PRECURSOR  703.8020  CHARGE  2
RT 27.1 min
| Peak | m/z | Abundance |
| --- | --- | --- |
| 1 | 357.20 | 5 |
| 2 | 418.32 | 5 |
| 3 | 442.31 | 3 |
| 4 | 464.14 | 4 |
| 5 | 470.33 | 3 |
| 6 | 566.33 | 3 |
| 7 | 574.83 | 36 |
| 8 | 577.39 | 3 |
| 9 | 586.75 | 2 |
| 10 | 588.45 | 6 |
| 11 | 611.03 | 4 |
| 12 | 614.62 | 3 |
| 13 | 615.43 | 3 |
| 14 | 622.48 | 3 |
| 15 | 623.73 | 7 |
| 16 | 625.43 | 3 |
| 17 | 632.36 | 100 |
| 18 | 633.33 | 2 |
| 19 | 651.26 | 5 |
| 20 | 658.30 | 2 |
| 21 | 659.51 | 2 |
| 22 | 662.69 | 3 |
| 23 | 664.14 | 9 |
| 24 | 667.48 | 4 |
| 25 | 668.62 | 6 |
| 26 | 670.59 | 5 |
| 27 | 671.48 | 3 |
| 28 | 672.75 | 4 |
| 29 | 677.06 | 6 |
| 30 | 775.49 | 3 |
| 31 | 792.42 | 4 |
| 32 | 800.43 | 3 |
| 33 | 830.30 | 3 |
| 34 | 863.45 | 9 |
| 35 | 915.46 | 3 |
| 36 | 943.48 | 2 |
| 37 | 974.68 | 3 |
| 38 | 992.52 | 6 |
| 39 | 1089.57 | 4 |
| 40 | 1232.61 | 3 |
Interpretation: [Formyl]-DDREAQSIC[Carbamidomethyl]ER
Confidence in the match: 85%
Not ruled out: none
Modifications: formylation on the N-terminus and carbamidomethylation on C9
Chemical formula: C53H87N19O24S
Theoretical neutral mass: 1405.5892 Da
Precursor mass error: +0.2 ppm
Intensity explained: 66%
Cleavages seen: 9 of 10
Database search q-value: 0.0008
Precursor neutral mass: 1405.589 Da
Peaks accounted for:
464.14,y3
574.83,y9²⁺
577.39,y4
615.43,b5
632.36,y10²⁺
664.14,y5
775.49,y6-NH3
792.42,y6
830.30,b7
863.45,y7
915.46,a8
943.48,b8
992.52,y8
1232.61,b10

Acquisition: The study's record names Mus musculus and Rattus norvegicus. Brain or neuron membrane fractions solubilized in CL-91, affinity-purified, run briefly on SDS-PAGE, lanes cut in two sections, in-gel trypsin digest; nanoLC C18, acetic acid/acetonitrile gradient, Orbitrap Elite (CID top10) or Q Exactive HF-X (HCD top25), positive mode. Recorded for this sample: material: brain membrane fraction; treatment: affinity purification with anti-GBRG2; method: Orbitrap Elite, CID top10. enzyme=trypsin. Low-resolution MS/MS; allow 0.5 m/z on fragment masses.